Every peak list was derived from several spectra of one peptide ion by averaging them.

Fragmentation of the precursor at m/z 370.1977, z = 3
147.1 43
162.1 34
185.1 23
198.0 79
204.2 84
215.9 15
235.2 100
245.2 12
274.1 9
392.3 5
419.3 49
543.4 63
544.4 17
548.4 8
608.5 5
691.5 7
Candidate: PSPHFPEIGK, probability 0.99
Elemental formula: C52H77N13O14
Explained intensity: 52%
Bond coverage: 5 of 9
Explained peaks:
y2+ 204.2
y5+ 543.4
b4+ 419.3
y1+ 147.1
b2+ 185.1
y5+ M+1 544.4
b5-H2O+ 548.4

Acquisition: organism=Zea mays. Fragmentation type: HCD. The fragment scans are low resolution (about ±0.5 m/z).